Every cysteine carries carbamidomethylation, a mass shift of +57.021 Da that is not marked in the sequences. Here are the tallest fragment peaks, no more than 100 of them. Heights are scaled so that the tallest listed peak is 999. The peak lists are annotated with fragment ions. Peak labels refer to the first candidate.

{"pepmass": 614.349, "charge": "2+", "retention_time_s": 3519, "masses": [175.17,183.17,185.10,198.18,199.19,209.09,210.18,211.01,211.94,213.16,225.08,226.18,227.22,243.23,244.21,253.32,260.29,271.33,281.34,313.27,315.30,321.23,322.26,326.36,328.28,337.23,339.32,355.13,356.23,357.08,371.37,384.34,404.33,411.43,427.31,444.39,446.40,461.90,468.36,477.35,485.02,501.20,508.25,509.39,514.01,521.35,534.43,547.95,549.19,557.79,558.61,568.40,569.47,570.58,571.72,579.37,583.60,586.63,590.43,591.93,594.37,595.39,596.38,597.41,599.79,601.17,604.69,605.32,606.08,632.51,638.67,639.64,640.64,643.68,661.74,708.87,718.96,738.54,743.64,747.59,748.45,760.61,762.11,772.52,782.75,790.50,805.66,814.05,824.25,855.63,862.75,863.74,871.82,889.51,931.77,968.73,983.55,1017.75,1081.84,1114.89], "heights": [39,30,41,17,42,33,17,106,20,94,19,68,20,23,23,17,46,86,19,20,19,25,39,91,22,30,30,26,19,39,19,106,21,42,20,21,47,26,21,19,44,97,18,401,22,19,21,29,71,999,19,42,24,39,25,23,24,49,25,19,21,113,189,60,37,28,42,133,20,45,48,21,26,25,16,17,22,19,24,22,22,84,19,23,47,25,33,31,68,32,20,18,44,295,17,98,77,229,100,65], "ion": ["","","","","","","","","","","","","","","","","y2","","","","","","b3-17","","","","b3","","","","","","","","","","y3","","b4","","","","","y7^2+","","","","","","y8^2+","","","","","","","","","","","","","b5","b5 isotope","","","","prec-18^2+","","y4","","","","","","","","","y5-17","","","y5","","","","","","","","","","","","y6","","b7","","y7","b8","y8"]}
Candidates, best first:
1. IPKEQWWLK: confident, 99%
Formula: C61H90N14O13; Calculated monoisotopic mass: 1226.6812 Da; Bond coverage: 8 of 8; Stretches of unproven order: none

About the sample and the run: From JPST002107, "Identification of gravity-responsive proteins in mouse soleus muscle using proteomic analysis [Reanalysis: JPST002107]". Sample: Mus musculus. Protease for the digest: trypsin. Instrument = LTQ Orbitrap Elite; fragmentation = CID. Low-resolution MS/MS; allow 0.5 m/z on fragment masses.